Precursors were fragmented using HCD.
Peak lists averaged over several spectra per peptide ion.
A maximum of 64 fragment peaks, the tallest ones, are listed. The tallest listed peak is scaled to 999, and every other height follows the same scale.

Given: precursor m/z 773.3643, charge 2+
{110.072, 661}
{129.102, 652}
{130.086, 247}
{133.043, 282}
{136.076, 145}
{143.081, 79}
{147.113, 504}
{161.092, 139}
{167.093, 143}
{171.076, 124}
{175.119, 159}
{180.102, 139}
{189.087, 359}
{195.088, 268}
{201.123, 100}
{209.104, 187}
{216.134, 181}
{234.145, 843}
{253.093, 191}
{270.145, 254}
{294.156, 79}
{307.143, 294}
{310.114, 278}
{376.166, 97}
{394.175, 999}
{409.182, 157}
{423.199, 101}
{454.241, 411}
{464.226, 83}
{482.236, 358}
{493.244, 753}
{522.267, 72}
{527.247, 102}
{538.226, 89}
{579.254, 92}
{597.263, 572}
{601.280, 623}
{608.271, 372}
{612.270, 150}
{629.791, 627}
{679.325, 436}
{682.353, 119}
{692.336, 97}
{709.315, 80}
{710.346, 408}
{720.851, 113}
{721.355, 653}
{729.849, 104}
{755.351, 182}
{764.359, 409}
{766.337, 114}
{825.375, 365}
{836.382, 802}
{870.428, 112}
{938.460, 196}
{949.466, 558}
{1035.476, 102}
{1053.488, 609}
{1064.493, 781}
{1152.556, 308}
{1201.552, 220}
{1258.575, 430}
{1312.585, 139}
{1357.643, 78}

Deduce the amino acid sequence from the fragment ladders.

For precursor m/z 773.3643 and charge 2+: neutral mass 1544.714 Da.

The y series is read from the C-terminus and starts from water plus a proton (19.018):
y1 147.113: +128.095 = K
y2 234.145: +87.032 = S
y? 394.175: +160.030 = a gap that may be C + G (this step gives no order)
y? 493.244: +99.069 = V
y? 608.271: +115.027 = D
y? 721.355: +113.084 = L/I
y? 836.382: +115.027 = possibly D
y? 949.466: +113.084 = L/I
y? 1064.493: +115.027 = D
y? 1201.552: +137.059 = H
y? 1258.575: +57.023 = G
y? 1357.643: +99.068 = V
End of the y ladder to MH+: 188.08 = a gap that may be G + M, or S + T (this step gives no order)

b ions: N-terminus first, starting mass one proton (1.007):
b2 189.087: +188.080 = a gap that may be G + M, or S + T (this step gives no order)
b? 482.236: +293.149 = a gap that may be H + R (this step gives no order)
b? 597.263: +115.027 = D
b? 710.346: +113.083 = L/I
b? 825.375: +115.029 = possibly D
b? 938.460: +113.085 = L/I
b? 1053.488: +115.028 = D
b? 1152.556: +99.068 = V
b? 1312.585: +160.029 = a gap that may be C + G (this step gives no order)
Subtract the last b ion from the whole peptide (MH+, less water): 215.13 = a gap that may be K + S (this step gives no order)

Together the steps give [188.080]VGHDL[115.029]LDV[160.029]SK, with each open stretch written as its mass. L is written for L/I.

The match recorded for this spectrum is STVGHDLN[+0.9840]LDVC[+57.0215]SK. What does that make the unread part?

ST weighs 188.080, for the gap of 188.080.
N[+0.9840] weighs 115.027, for the gap of 115.029.
C[+57.0215] weighs 160.031, for the gap of 160.029.
The whole peptide comes to 1544.714 Da, against 1544.714 measured.

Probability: 99%
Fragment assignments:
ion	m/z
y1	147.113
y2	234.145
y3	394.175
y4	493.244
y5	608.271
y6	721.355
y7	836.382
y8	949.466
y9	1064.493
y10	1201.552
y10++	601.280
y11	1258.575
y11++	629.791
y12	1357.643
y12++	679.325
y13++	729.849
b2	189.087
b5	482.236
b6	597.263
b7	710.346
b8	825.375
b9	938.460
b10	1053.488
b10++	527.247
b11	1152.556
b12	1312.585
y1-H2O	129.102
y1-NH3	130.086
y2-H2O	216.134
y3-H2O	376.166
b2-H2O	171.076
b3-H2O	270.145
b5-H2O	464.226
b6-H2O	579.254
b7-H2O	692.336
b10-H2O	1035.476
a2	161.092
a5	454.241
a7	682.353
precursor-H2O++	764.359
int. GH-CO	167.093
int. GH	195.088
int. TV	201.123
int. HD	253.093
int. VGH	294.156
int. GHD	310.114
int. VGHD	409.182
int. GHDL	423.199
immonium H	110.072
immonium C(cam)	133.043